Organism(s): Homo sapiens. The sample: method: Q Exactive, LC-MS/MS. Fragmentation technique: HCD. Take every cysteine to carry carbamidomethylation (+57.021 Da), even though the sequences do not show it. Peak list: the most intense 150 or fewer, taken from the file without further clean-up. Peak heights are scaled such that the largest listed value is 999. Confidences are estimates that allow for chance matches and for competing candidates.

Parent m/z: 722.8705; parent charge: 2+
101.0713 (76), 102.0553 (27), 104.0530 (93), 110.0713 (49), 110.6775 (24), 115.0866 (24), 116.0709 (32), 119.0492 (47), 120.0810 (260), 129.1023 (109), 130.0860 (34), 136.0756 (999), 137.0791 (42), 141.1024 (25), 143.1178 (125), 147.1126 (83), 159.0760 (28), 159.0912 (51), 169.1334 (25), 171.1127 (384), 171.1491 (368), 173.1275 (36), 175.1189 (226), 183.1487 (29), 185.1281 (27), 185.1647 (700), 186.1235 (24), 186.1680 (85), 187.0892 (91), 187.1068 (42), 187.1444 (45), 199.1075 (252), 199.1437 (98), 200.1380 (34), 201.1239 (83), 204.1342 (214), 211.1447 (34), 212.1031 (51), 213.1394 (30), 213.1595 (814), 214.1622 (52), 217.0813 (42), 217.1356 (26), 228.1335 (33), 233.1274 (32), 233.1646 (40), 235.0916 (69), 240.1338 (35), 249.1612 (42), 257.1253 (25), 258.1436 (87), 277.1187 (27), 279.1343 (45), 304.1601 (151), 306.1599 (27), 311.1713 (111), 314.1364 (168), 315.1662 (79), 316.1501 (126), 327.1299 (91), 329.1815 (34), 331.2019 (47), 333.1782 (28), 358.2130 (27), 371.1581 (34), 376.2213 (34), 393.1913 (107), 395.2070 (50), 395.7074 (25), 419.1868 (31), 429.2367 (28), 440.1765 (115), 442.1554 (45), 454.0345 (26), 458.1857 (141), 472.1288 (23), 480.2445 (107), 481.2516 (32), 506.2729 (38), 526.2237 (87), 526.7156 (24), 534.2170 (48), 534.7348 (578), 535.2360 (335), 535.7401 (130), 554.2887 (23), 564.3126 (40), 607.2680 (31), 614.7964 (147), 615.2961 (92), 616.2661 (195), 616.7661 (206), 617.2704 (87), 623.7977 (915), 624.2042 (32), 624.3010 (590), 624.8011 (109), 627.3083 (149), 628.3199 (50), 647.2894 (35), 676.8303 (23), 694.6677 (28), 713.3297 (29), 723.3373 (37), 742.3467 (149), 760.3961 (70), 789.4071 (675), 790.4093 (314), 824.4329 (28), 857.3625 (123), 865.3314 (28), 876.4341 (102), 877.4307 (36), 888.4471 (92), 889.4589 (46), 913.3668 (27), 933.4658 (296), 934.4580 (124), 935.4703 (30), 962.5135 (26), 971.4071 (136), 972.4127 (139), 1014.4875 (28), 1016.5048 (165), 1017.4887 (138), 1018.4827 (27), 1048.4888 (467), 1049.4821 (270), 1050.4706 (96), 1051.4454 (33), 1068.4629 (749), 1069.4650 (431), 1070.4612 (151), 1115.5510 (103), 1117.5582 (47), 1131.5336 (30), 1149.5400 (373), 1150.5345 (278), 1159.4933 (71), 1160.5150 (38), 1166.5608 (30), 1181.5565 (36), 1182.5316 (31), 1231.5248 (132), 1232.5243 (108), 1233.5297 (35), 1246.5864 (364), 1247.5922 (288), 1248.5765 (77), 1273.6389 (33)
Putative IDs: {"VVPTDGSPWLSMR": "99%"}
Mods: none
Molecular formula: C64H101N17O19S
Precursor error: +5.8 ppm
Share of listed intensity explained: 34%
Source protein: UDP-glucuronosyltransferase 1A4 (UGT1A4, P22310)
Organism: Homo sapiens
Measured neutral mass: 1443.726 Da
Order not shown by the fragments: P8-W9
Interpreted peaks: 104.0530 imm. M; 159.0912 imm. W; 171.1491 a2; 175.1189 y1; 199.1437 b2; 306.1599 y2; 314.1364 int(PTD); 371.1581 int(PTDG); 393.1913 y3; 395.2070 y6^2+; 395.7074 y6^2+ iso1; 458.1857 int(PTDGS); 506.2729 y4; 614.7964 y11-18^2+; 615.2961 int(PWLSM); 623.7977 y11^2+; 624.3010 y11^2+ iso1; 624.8011 y11^2+ iso2; 789.4071 y6; 790.4093 y6 iso1; 876.4341 y7; 877.4307 y7 iso1; 933.4658 y8; 1048.4888 y9; 1131.5336 y10-18; 1149.5400 y10; 1150.5345 y10 iso1; 1246.5864 y11; 1247.5922 y11 iso1
Likely also present: AVSAVQQLLDDER (2+, m/z 722.38): 171.1127 b2; 258.1436 b3; 304.1601 y2; 329.1815 b4; 419.1868 y3; 534.2170 y4; 888.4471 y7; 1016.5048 y8; 1273.6389 y11